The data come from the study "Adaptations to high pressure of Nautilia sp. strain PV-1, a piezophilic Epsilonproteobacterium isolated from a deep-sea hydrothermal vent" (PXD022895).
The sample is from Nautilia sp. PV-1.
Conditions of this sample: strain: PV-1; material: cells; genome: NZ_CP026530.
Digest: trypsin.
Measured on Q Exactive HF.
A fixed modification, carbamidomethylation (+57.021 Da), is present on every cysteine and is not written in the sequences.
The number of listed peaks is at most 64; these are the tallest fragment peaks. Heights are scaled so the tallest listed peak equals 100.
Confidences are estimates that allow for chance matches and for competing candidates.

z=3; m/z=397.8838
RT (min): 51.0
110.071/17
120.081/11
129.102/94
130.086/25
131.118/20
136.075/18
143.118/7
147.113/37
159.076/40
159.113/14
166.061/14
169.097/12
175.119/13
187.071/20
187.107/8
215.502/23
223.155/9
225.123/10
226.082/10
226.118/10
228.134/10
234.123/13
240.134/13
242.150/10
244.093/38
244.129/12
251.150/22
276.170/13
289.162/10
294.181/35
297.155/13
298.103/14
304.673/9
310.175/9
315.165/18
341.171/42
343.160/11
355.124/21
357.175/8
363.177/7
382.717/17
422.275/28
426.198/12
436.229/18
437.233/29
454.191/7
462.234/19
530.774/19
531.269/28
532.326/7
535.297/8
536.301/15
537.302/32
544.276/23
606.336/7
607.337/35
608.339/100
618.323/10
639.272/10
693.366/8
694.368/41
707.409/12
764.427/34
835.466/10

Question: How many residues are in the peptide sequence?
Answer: 11 amino acid residues.

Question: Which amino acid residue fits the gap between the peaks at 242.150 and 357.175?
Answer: The gap amounts to 115.025; the matching residue is aspartate (D) at residue mass 115.027.

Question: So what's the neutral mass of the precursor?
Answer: (m/z − 1.00728) × 3 = 1190.630 Da.

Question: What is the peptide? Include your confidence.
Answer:
1. IQDAGVADKFK (confidence 0.99)

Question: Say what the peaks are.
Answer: F immonium 120.081; y(1)-H2O 129.102; y(1)-NH3 130.086; y(1) 147.113; b(2)-NH3 225.123; internal-AGV 228.134; b(2) 242.150; internal-DAG 244.093; y(2)-H2O 276.170; y(2) 294.181; y(5)^2 304.673; internal-ADK 315.165; internal-DAGV 343.160; b(3) 357.175; y(7)^2 382.717; y(3) 422.275; internal-ADKF 462.234; y(10)-H2O^2 530.774; y(10)-NH3^2 531.269; y(4) 537.302; y(5) 608.339; y(6) 707.409; y(7) 764.427; y(8) 835.466

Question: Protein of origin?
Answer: FAD-dependent pyridine nucleotide-disulphide oxidoreductase (NAMH_0806, B9L9A1, Nautilia profundicola), residues 89 to 99.

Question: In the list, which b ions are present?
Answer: b2 and b3.

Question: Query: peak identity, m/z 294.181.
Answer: The ion at m/z 294.181 is y(2), corresponding to the last 2 residues (FK), charge 1+.